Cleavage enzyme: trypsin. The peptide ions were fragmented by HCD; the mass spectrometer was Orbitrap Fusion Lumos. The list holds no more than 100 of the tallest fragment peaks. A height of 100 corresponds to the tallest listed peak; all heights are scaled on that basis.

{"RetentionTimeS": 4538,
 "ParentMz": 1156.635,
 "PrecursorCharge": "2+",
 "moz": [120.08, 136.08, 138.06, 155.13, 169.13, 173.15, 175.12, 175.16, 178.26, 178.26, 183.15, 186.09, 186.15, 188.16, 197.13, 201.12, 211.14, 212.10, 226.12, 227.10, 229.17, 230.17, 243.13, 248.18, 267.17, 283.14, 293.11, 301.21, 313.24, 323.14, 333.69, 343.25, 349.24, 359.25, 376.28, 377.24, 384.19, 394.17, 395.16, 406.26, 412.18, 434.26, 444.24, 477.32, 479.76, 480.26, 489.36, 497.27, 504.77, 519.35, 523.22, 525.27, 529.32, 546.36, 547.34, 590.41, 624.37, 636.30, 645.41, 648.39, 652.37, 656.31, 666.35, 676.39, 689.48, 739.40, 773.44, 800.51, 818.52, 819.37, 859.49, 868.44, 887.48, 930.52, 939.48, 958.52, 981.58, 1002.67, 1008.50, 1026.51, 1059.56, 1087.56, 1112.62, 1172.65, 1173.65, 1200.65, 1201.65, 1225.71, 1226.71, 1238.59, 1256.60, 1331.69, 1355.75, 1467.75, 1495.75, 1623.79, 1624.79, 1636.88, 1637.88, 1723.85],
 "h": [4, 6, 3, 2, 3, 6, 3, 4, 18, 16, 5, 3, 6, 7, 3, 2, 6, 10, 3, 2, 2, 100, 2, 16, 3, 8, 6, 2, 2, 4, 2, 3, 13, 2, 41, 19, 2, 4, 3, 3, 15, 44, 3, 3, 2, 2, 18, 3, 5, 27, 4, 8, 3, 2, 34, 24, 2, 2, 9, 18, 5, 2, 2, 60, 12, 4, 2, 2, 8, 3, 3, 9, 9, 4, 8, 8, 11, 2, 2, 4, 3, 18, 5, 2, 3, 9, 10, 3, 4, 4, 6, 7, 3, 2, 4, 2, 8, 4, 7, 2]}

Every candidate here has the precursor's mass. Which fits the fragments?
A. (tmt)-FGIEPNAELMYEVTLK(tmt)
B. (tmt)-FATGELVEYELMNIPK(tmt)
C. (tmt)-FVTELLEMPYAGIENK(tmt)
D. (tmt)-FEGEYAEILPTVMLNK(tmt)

(tmt)-FGIEPNAELMYEVTLK(tmt), choice A.

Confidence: 99%
Ion assignments: 120.08 (Imm-F), 136.08 (Imm-Y), 186.09 (int. NA), 201.12 (int. VT), 212.10 (int. PN), 227.10 (int. EP), 230.17 (tag ion), 243.13 (int. IE), 283.14 (int. PNA), 293.11 (int. YE), 349.24 (a(1)), 359.25 (y(1)-NH3), 376.28 (y(1)), 377.24 (b(1)), 406.26 (a(2)), 412.18 (int. EPNA), 434.26 (b(2)), 489.36 (y(2)), 519.35 (a(3)), 525.27 (int. PNAEL), 547.34 (b(3)), 590.41 (y(3)), 648.39 (a(4)), 656.31 (int. PNAELM), 676.39 (b(4)), 689.48 (y(4)), 773.44 (b(5)), 800.51 (y(5)-H2O), 818.52 (y(5)), 859.49 (a(6)), 887.48 (b(6)), 930.52 (a(7)), 958.52 (b(7)), 981.58 (y(6)), 1059.56 (a(8)), 1087.56 (b(8)), 1112.62 (y(7)), 1172.65 (a(9)), 1173.65 (a(9) isotope), 1200.65 (b(9)), 1201.65 (b(9) isotope), 1225.71 (y(8)), 1226.71 (y(8) isotope), 1331.69 (b(10)), 1623.79 (b(12)), 1636.88 (y(12)), 1637.88 (y(12) isotope)